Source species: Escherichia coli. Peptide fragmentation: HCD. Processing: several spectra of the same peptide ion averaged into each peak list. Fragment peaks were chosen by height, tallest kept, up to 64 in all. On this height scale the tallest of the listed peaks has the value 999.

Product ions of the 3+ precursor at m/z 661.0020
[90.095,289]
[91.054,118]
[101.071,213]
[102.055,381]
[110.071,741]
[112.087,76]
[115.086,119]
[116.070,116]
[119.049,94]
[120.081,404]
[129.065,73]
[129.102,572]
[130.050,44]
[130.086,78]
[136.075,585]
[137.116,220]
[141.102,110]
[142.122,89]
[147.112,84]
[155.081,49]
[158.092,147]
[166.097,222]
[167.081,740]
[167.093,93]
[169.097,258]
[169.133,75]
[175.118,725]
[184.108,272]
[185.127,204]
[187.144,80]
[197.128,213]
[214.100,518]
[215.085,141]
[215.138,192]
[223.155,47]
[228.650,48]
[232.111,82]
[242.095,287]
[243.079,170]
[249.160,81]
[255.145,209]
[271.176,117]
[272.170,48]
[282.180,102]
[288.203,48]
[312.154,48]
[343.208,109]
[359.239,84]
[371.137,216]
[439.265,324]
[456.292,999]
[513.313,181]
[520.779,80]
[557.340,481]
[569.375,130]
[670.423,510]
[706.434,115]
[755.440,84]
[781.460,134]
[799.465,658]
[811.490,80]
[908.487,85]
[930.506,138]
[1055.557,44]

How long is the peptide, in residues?
The peptide has 17 residues.

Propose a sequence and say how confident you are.
1. MTM[+15.9949]NITSKQMEITPAIR (confidence 0.85)
2. M[+15.9949]TMNITSKQMEITPAIR (confidence 0.10)
3. MTMNITSKQM[+15.9949]EITPAIR (confidence 0.05)
Same sequence; the site is what is uncertain.

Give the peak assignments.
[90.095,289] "?"
[91.054,118] "?"
[101.071,213] "immonium Q"
[102.055,381] "immonium E"
[110.071,741] "?"
[112.087,76] "immonium R-NH3"
[115.086,119] "?"
[116.070,116] "?"
[119.049,94] "?"
[120.081,404] "?"
[129.065,73] "?"
[129.102,572] "?"
[130.050,44] "?"
[130.086,78] "?"
[136.075,585] "?"
[137.116,220] "?"
[141.102,110] "?"
[142.122,89] "?"
[147.112,84] "?"
[155.081,49] "?"
[158.092,147] "y1-NH3"
[166.097,222] "?"
[167.081,740] "?"
[167.093,93] "?"
[169.097,258] "?"
[169.133,75] "?"
[175.118,725] "y1"
[184.108,272] "?"
[185.127,204] "?"
[187.144,80] "?"
[197.128,213] "?"
[214.100,518] "?"
[215.085,141] "b2-H2O"
[215.138,192] "?"
[223.155,47] "?"
[228.650,48] "y4^2"
[232.111,82] "?"
[242.095,287] "?"
[243.079,170] "?"
[249.160,81] "?"
[255.145,209] "?"
[271.176,117] "y2-NH3"
[272.170,48] "?"
[282.180,102] "int. PAI"
[288.203,48] "y2"
[312.154,48] "?"
[343.208,109] "?"
[359.239,84] "y3"
[371.137,216] "?"
[439.265,324] "y4-NH3"
[456.292,999] "y4"
[513.313,181] "?"
[520.779,80] "y9-H2O^2"
[557.340,481] "y5"
[569.375,130] "?"
[670.423,510] "y6"
[706.434,115] "?"
[755.440,84] "?"
[781.460,134] "y7-H2O"
[799.465,658] "y7"
[811.490,80] "?"
[908.487,85] "?"
[930.506,138] "y8"
[1055.557,44] "?"

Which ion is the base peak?
The peak at m/z 456.292 is y4: the last 4 residues (PAIR), charge 1+.

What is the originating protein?
Ribosome-associated inhibitor A (raiA, P0AD49), residues 1 to 17.